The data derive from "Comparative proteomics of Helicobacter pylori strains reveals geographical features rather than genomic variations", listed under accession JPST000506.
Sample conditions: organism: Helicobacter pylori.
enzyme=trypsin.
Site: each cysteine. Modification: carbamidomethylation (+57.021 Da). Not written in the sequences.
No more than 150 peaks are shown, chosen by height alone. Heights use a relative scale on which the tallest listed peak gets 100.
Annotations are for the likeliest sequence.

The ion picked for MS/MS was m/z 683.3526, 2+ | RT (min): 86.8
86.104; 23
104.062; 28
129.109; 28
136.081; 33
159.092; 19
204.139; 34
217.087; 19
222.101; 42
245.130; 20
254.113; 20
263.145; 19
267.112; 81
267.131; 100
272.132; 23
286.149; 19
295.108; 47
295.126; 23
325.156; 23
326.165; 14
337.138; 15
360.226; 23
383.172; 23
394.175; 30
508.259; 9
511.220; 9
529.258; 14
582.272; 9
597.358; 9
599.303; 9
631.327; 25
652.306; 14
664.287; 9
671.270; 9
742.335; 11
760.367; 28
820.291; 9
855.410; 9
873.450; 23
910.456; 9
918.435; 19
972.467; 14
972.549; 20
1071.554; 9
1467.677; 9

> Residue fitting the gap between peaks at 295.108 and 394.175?
The two peaks differ by 99.067; this matches valine (V), residue mass 99.068.

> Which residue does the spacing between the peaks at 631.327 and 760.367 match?
The gap comes to 129.040. The residue that fits is glutamate (E), residue mass 129.043.

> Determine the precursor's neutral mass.
1364.691 Da. Working: subtract the proton mass 1.00728 from the m/z, then multiply by 2.

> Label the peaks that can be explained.
y2 (204.139) | y4 (360.226) | y7 (631.327) | y8 (760.367) | y9 (873.450) | y10 (972.549) | y11 (1071.554) | b2 (295.108) | b3 (394.175) | y8-H2O (742.335) | a2 (267.112)

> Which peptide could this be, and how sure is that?
  MYVVLEGVDGVGK (99%)

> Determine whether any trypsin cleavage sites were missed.
Missed sites: 0.

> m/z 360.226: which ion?
The ion at m/z 360.226 is y4, corresponding to the last 4 residues (GVGK), charge 1+.

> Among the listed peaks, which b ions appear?
b2 and b3.

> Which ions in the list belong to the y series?
y2, y4, y7, y8, y9, y10 and y11.